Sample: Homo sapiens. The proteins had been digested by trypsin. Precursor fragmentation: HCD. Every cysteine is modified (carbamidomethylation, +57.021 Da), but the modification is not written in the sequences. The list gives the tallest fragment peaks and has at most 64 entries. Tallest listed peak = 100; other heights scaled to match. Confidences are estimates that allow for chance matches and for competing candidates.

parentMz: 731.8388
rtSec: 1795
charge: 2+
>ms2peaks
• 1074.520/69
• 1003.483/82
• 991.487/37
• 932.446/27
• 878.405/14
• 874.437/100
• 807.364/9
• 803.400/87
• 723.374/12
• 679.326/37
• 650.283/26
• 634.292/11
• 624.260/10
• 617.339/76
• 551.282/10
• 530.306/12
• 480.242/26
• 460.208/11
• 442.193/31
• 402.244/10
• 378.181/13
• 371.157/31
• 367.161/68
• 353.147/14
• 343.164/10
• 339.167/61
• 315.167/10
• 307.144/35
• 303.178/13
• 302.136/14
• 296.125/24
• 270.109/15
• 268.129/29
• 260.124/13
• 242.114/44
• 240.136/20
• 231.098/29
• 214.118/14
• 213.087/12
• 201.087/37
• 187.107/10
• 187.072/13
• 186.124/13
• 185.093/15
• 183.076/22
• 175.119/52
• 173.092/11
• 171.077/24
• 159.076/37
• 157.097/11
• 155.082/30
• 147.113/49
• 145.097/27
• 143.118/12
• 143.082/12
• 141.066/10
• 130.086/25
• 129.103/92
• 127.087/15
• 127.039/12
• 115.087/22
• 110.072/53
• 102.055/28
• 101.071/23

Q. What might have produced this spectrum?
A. TGTEAEAADSGAVGAR
Estimated probability: 90%
Other possibilities: none close

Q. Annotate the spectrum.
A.
y10: 874.44
y9: 803.40
y11: 1003.48
y7: 617.34
y12: 1074.52
y1: 175.12
b3-18: 242.11
b2: 159.08
b5-18: 442.19
b4-18: 371.16
imm(E): 102.06
internal-TEA: 302.14
b3: 260.12
y3: 303.18
y6: 530.31
b5: 460.21
internal-SGAV: 315.17
internal-AEAA: 343.16
y4: 402.24
b2-18: 141.07

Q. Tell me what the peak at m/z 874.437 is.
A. That's y10 at m/z 874.437, in other words the last 10 residues (AADSGAVGAR), charge 1+.